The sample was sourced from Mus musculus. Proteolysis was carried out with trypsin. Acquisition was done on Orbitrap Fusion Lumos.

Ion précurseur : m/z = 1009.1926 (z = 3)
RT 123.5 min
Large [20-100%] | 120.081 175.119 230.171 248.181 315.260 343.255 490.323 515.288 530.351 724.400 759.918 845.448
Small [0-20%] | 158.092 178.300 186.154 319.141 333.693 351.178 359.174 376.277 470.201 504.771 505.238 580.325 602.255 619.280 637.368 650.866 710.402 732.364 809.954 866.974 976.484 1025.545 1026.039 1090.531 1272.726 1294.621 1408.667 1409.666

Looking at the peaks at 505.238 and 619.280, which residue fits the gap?
The residue matching the gap of 114.042 is asparagine (N), residue mass 114.043.

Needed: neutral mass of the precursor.
Neutral mass = 3 × (m/z − 1.00728) = 3024.556 Da.

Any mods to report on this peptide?
Yes (a TMT 6/10/11-plex tag on the N-terminus).

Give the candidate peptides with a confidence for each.
(tmt)-IFPGGRGDSALFAVNGFNMLINGGSER
Match probability: 0.99

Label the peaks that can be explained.
immonium F (120.081), y1-NH3+ (158.092), y1+ (175.119), cleaved tag (230.171), a1+ (315.260), int. NGF (319.141), b1+ (343.255), int. NML (359.174), b2+ (490.323), y5+ (505.238), b8++ (515.288), y6-NH3+ (602.255), y6+ (619.280), b11++ (650.866), b12++ (724.400), y7+ (732.364), b13++ (759.918), y8+ (845.448), y9+ (976.484), b18++ (1025.545), b18++ 13C (1026.039), y10+ (1090.531), y12+ (1294.621), y13+ (1408.667), y13+ 13C (1409.666)

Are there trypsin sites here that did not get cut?
1, on the C-terminal side of R6.

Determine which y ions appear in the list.
y1, y5, y6, y7, y8, y9, y10, y12 and y13.

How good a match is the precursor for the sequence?
The deviation from the calculated m/z of 1009.1887 is +3.9 ppm.

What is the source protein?
Microtubule-associated protein 1B (Map1b, P14873), residues 264 to 290.